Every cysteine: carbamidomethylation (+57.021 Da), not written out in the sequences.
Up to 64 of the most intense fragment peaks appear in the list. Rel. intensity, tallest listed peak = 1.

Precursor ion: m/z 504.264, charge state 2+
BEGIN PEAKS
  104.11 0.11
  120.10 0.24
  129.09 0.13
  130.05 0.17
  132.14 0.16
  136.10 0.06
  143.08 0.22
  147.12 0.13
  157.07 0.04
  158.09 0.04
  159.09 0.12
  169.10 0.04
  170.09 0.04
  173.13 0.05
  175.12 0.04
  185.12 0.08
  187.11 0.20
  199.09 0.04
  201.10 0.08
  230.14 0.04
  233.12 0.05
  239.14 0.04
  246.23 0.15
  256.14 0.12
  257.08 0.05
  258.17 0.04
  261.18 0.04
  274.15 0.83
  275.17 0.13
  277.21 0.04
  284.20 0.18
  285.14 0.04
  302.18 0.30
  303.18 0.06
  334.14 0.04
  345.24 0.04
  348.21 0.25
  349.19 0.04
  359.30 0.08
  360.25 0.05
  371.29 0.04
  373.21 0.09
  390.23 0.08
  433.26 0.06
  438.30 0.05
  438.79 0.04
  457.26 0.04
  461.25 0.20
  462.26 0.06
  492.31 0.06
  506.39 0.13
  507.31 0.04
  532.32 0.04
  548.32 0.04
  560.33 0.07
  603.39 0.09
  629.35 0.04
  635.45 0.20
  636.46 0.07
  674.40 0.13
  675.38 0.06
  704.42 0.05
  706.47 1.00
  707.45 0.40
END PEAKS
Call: DWAEFLVK, confident, 99%
Modifications: none
Calculated monoisotopic mass: 1006.5124 Da
Explained intensity: 56%
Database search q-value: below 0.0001
Protein match: Uridylate kinase (pyrH, A9A2S4)
Protein positions: 24-31
Protein's organism: Nitrosopumilus maritimus
Precursor neutral mass: 1006.513 Da
Peak assignments:
BEGIN PEAKS
  104.11 0.11 unknown
  120.10 0.24 imm. F
  129.09 0.13 y1-H2O
  130.05 0.17 y1-NH3
  132.14 0.16 unknown
  136.10 0.06 unknown
  143.08 0.22 unknown
  147.12 0.13 y1
  157.07 0.04 unknown
  158.09 0.04 unknown
  159.09 0.12 imm. W
  169.10 0.04 unknown
  170.09 0.04 unknown
  173.13 0.05 unknown
  175.12 0.04 unknown
  185.12 0.08 unknown
  187.11 0.20 unknown
  199.09 0.04 unknown
  201.10 0.08 unknown
  230.14 0.04 unknown
  233.12 0.05 unknown
  239.14 0.04 unknown
  246.23 0.15 y2
  256.14 0.12 unknown
  257.08 0.05 unknown
  258.17 0.04 unknown
  261.18 0.04 unknown
  274.15 0.83 a2
  275.17 0.13 unknown
  277.21 0.04 unknown
  284.20 0.18 b2-H2O
  285.14 0.04 unknown
  302.18 0.30 b2
  303.18 0.06 unknown
  334.14 0.04 unknown
  345.24 0.04 a3
  348.21 0.25 unknown
  349.19 0.04 unknown
  359.30 0.08 y3
  360.25 0.05 unknown
  371.29 0.04 unknown
  373.21 0.09 b3
  390.23 0.08 unknown
  433.26 0.06 unknown
  438.30 0.05 unknown
  438.79 0.04 unknown
  457.26 0.04 unknown
  461.25 0.20 unknown
  462.26 0.06 unknown
  492.31 0.06 unknown
  506.39 0.13 y4
  507.31 0.04 y4 isotope
  532.32 0.04 unknown
  548.32 0.04 unknown
  560.33 0.07 unknown
  603.39 0.09 unknown
  629.35 0.04 unknown
  635.45 0.20 y5
  636.46 0.07 y5 isotope
  674.40 0.13 unknown
  675.38 0.06 unknown
  704.42 0.05 unknown
  706.47 1.00 y6
  707.45 0.40 y6 isotope
END PEAKS

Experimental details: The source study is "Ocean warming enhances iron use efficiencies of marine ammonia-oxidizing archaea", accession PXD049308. Sample origin: Nitrosopumilus maritimus SCM1. The sample: strain: SCM1; material: whole cells; medium: trace metal clean medium with 1 mM ammonia. Digestion of the proteins employed trypsin. The instrument used was Orbitrap Fusion. Fragment m/z values are accurate only to about 0.5.